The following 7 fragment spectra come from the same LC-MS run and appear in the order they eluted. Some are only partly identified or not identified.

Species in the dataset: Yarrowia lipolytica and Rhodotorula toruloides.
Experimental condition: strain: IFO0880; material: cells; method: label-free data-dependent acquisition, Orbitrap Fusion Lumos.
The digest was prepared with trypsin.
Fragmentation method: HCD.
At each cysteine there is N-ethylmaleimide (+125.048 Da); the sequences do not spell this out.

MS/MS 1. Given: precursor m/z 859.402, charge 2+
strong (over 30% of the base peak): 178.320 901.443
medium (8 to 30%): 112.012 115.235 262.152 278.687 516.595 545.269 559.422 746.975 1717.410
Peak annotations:
262.152	y2
545.269	y5
901.443	y9
Best match: TTNPSTSQPSTAPADSR - 0.60; alternatively another sequence or form - 0.40
Precursor neutral mass: 1716.789 Da

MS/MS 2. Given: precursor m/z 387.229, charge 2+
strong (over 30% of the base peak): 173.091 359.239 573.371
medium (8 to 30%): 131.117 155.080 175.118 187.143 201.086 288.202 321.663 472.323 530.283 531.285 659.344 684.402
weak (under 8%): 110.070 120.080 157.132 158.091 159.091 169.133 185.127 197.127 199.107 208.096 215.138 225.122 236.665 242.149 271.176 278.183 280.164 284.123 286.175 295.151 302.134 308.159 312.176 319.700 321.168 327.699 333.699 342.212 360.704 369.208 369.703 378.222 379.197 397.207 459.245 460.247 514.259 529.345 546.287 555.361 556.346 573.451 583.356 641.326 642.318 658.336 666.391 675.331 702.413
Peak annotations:
157.132	internal LA-CO
158.091	y1-NH3
173.091	a2
175.118	y1
185.127	internal LA
187.143	internal TL-CO
197.127	internal TL-H2O
201.086	b2
215.138	internal TL
236.665	y4++
271.176	y2-NH3
278.183	y5-H2O++
284.123	b3-H2O
286.175	internal TLA
288.202	y2
302.134	b3
342.212	y3-NH3
359.239	y3
378.222	precursor-H2O++
397.207	b4-H2O
472.323	y4
555.361	y5-H2O
556.346	y5-NH3
573.371	y5
684.402	y6-H2O
702.413	y6
Best match: AETLAIR - 0.95
Elemental formula: C33H60N10O11
Share of listed intensity explained: 67%
Precursor neutral mass: 772.443 Da

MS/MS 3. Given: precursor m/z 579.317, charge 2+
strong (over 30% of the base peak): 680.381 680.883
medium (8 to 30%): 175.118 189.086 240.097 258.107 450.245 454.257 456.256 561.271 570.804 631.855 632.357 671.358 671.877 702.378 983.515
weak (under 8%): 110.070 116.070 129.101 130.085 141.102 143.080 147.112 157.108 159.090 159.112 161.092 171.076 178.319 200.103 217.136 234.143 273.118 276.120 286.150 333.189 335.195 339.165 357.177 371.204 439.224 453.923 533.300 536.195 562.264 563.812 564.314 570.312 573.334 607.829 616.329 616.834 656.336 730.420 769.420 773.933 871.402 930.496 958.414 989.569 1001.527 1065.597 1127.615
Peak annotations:
157.108	y1-H2O
175.118	y1
273.118	y2-NH3
371.204	y3-H2O
456.256	b4
570.312	precursor-H2O++
570.804	precursor-NH3++
573.334	y5
656.336	b6
702.378	y6
769.420	b7
930.496	y8
983.515	b9
1001.527	y9
Best match: RALDEALVDR - 0.95
Elemental formula: C48H84N16O17
Share of listed intensity explained: 21%
Precursor neutral mass: 1156.619 Da

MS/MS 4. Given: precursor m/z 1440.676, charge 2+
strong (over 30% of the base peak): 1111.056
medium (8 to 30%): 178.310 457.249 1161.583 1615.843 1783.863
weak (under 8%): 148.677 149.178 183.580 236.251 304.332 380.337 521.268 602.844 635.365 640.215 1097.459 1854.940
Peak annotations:
457.249	y4
1097.459	b11
1111.056	y23++
1161.583	y24++
1783.863	y18
1854.940	y19
Best match: DDEAQTPPATAPAPSTTATATLEADPNAR - 0.60; alternatively another sequence or form - 0.40
Precursor neutral mass: 2879.337 Da

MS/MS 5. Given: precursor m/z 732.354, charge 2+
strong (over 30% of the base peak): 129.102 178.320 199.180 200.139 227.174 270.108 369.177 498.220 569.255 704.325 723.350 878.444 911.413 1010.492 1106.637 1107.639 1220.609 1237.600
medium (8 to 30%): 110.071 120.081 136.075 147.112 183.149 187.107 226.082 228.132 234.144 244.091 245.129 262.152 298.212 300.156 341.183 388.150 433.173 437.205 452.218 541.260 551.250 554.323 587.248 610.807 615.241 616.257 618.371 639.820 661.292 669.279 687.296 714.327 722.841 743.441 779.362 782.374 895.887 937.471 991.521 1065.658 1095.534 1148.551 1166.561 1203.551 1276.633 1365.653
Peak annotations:
136.075	immonium Y
226.082	b2-H2O
244.091	b2
245.129	y2-NH3
262.152	y2
437.205	b4-NH3
610.807	y10++
669.279	y5
723.350	precursor-H2O++
782.374	y6
911.413	y7
1010.492	y8
1220.609	y10
Best match: QDPLVELEYDSR - 0.90
Elemental formula: C63H98N16O24
Share of listed intensity explained: 19%
Precursor neutral mass: 1462.693 Da

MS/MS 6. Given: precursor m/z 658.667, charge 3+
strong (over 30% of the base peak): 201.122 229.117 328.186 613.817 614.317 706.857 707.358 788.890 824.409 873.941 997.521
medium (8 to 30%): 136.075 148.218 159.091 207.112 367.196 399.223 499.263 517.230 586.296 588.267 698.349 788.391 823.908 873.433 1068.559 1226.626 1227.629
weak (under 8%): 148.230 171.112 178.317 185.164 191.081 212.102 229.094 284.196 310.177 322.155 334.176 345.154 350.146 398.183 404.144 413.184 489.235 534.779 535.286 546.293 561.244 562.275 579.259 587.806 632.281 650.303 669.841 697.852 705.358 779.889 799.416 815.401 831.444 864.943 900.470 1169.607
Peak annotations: no assignments
Best match: unidentified
Precursor neutral mass: 1972.979 Da

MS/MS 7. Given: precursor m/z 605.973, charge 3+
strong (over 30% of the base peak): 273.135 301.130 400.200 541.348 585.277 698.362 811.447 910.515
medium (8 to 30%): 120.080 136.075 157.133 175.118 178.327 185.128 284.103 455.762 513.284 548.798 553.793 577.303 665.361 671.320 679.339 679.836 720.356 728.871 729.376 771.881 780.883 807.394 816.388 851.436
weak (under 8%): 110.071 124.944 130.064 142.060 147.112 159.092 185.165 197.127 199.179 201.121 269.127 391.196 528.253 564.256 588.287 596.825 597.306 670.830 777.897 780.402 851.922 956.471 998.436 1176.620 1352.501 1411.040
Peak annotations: no assignments
Best match: unidentified
Precursor neutral mass: 1814.897 Da